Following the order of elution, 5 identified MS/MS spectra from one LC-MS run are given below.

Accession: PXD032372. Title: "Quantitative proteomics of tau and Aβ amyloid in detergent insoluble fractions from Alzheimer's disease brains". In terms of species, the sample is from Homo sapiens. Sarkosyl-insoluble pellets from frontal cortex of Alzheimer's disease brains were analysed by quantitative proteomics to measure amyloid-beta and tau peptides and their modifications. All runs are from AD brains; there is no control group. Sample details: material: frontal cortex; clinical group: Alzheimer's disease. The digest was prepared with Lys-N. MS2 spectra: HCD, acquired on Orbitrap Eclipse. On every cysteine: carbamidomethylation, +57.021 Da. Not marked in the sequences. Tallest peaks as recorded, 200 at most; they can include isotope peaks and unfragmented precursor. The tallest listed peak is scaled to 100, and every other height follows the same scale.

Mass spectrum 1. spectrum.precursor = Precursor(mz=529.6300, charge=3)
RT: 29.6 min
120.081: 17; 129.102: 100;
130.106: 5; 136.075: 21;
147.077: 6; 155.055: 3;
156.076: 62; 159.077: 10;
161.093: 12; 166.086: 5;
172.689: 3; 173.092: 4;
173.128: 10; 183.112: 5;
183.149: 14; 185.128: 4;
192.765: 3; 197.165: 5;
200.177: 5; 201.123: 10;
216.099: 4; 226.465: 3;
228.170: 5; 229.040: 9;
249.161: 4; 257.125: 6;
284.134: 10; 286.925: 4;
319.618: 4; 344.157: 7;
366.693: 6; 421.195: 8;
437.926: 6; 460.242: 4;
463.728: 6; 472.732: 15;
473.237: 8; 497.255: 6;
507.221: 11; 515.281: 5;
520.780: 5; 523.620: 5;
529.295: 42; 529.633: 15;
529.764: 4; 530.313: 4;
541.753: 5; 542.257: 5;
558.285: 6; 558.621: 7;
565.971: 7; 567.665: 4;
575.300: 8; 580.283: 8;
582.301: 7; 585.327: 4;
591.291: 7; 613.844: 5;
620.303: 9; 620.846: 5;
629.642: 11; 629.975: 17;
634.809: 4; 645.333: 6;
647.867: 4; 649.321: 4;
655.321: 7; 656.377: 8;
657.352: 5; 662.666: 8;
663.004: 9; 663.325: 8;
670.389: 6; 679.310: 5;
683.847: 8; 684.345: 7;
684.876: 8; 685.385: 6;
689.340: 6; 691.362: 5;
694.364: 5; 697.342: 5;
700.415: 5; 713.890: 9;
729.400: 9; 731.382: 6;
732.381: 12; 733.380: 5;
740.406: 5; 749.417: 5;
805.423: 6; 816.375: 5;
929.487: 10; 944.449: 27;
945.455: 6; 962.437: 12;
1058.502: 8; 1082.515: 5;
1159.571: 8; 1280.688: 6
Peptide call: KAIEKNLKEDGISAA
Est. probability: 90%
Chemical formula: C68H119N19O24
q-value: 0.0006
What each peak is: 161.093 y2 | 183.112 b2-NH3 | 523.620 prec-H2O+++ | 529.633 prec+++ | 585.327 b10++ | 613.844 b11++ | 670.389 b12++ | 694.364 y13++ | 713.890 b13++ | 740.406 b14-H2O++ | 749.417 b14++
Probable second peptide in the scan: KVLYRPDGQHDGKLYSTH/4 at m/z 529.27, with 156.076 y1 | 228.170 b2 | 257.125 y2 | 344.157 y3 | 507.221 y4 | 620.303 y5 | 805.423 y7

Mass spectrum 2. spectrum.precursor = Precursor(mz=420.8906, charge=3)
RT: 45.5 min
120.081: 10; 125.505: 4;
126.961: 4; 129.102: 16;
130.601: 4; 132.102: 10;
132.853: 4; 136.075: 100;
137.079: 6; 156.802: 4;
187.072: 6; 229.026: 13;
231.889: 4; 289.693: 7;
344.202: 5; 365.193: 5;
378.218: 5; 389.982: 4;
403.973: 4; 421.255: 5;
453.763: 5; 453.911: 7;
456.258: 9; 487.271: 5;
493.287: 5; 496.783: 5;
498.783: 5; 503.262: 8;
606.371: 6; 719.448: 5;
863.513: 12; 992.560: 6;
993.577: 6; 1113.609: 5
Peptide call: KLGHGLLSGEYS
Est. probability: 90%
Chemical formula: C56H89N15O18
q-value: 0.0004
What each peak is: 136.075 Imm-Y | 137.079 Imm-Y isotope | 187.072 int(GE) | 365.193 int(LGHG) | 421.255 int(HGLL) | 493.287 b5 | 496.783 b10++ | 606.371 b6 | 719.448 b7 | 863.513 b9 | 992.560 b10

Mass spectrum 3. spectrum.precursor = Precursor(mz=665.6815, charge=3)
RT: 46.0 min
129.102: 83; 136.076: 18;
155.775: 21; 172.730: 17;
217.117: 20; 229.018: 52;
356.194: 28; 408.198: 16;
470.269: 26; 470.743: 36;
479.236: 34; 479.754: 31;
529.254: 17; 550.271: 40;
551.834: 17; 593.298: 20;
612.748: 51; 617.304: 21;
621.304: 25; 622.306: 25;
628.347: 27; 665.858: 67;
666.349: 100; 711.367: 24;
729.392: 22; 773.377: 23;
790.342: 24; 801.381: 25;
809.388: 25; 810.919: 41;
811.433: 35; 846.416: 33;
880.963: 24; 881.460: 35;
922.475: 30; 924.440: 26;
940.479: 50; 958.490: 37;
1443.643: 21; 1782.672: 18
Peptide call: KQAAASATQTIAAAQHAASTP
Est. probability: 90%
Chemical formula: C83H139N27O30
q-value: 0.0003
What each peak is: 217.117 y2 | 356.194 b8-H2O++ | 408.198 int(AAQH) | 470.269 b5 | 470.743 b10-H2O++ | 479.754 b10++ | 628.347 b7 | 711.367 b8-H2O | 729.392 b8 | 810.919 b17++ | 880.963 b19-H2O++ | 881.460 b19-NH3++ | 924.440 y10 | 940.479 b20++ | 958.490 b10

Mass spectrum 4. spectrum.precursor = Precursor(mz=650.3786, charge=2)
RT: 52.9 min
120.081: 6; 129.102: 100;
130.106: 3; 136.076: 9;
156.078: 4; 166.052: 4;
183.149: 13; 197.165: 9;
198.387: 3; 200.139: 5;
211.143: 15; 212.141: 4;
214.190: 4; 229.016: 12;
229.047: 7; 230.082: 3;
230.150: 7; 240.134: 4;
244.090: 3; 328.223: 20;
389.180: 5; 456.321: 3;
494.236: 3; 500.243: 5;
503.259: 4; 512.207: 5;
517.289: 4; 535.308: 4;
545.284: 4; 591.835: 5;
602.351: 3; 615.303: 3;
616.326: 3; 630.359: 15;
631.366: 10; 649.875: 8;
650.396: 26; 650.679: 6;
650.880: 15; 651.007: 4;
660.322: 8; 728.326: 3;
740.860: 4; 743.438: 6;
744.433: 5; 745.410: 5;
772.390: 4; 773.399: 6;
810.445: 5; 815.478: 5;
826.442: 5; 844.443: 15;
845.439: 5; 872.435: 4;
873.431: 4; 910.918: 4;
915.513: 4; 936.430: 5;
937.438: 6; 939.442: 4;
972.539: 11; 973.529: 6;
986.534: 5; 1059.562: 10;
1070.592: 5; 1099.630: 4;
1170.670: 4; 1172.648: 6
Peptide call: KTSEVDLAKPLV
Est. probability: 99%
Chemical formula: C58H102N14O19
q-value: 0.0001
What each peak is: 212.141 b2-H2O | 230.150 b2 | 328.223 y3 | 456.321 y4 | 535.308 b10++ | 545.284 b5 | 591.835 b11++ | 660.322 b6 | 745.410 a7 | 773.399 b7 | 826.442 b8-H2O | 844.443 b8 | 972.539 b9 | 1070.592 y10

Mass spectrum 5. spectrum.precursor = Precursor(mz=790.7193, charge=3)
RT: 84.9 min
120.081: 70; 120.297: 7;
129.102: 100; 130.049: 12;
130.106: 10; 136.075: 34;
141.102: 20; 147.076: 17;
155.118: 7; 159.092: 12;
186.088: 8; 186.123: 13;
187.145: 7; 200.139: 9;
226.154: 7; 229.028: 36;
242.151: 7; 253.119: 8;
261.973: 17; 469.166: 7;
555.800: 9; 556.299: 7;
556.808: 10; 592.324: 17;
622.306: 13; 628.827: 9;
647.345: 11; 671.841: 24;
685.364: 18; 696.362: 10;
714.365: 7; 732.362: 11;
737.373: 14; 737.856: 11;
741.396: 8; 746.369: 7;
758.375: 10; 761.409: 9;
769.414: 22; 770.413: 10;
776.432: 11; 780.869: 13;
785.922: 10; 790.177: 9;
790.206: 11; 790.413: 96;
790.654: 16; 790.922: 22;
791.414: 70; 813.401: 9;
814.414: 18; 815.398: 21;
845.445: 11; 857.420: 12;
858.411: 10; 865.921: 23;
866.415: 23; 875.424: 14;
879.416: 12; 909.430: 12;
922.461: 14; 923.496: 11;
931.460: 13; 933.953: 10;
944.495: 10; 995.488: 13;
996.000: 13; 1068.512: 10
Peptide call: KQRFPLGGDDEVMSSTLQQFS
Est. probability: 90%
Chemical formula: C102H160N28O35S
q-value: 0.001
What each peak is: 120.081 b2-H2O++ | 253.119 y2 | 622.306 b11++ | 671.841 b12++ | 780.869 b14++ | 879.416 y8-H2O | 922.461 b17-H2O++ | 931.460 b17++ | 995.488 b18++